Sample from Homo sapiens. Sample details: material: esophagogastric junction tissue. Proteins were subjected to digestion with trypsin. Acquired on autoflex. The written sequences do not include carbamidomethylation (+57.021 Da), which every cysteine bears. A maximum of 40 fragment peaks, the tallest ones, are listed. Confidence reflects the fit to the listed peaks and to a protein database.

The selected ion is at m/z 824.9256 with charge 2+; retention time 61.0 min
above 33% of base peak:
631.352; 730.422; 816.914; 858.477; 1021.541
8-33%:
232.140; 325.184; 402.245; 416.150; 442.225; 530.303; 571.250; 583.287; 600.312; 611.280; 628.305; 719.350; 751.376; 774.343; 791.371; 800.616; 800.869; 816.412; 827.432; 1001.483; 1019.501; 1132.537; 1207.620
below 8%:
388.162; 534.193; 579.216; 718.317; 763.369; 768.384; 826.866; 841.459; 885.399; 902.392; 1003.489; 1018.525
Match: LVDNWYQVTQGIGR
How sure: 0.99
Alternative assignments: none
Monoisotopic mass: 1647.8369 Da
Precursor error: -0.2 ppm
Share of listed intensity explained: 74%
Backbone bonds with an ion: 9 of 13
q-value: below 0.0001
Protein match: Apolipoprotein L2 (APOL2, Q9BQE5)
Protein positions: 209-222
Observed mass: 1647.837 Da
Residues the ladder does not order: V2-N4, G11-I12, G13-R14
Fragment annotation: 232.140 = y2 | 402.245 = y4 | 530.303 = y5 | 631.352 = y6 | 730.422 = y7 | 858.477 = y8 | 1021.541 = y9 | 1207.620 = y10 | 768.384 = y13++ | 442.225 = b4 | 628.305 = b5 | 791.371 = b6 | 841.459 = y8-NH3 | 611.280 = b5-NH3 | 774.343 = b6-NH3 | 600.312 = a5 | 816.412 = prec-NH3++ | 579.216 = DNWY internal | 816.914 = prec-NH3++ 13C